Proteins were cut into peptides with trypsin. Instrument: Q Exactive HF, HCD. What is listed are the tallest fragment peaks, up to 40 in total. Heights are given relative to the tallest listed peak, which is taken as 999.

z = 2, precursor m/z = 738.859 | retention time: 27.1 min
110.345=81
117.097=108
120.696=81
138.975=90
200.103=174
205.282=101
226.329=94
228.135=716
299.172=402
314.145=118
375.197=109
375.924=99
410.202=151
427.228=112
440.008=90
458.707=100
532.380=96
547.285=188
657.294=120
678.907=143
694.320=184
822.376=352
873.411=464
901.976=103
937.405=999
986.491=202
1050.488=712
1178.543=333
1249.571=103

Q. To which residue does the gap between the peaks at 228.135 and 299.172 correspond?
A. Difference 71.037, in line with alanine (A) (residue mass 71.037).

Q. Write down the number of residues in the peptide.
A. Number of residues: 13.

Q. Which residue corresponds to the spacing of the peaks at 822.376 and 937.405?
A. The gap equals 115.029 and corresponds to aspartate (D), which has a residue mass of 115.027.

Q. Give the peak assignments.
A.
| m/z | ion |
|---|---|
| 937.41 | y8 |
| 228.14 | b2 |
| 1050.49 | y9 |
| 873.41 | y8-CH4SO |
| 299.17 | b3 |
| 822.38 | y7 |
| 1178.54 | y10 |
| 986.49 | y9-CH4SO |
| 547.29 | y5 |
| 694.32 | y6 |
| 200.10 | int. AQ |
| 410.20 | b4-NH3 |
| 314.15 | int. NAQ |
| 427.23 | b4 |
| 375.20 | y3 |
| 1249.57 | y11 |

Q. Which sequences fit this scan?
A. LNAQIDQM[Oxidation]TAEAR
Confidence in the match: confident
Could also be: none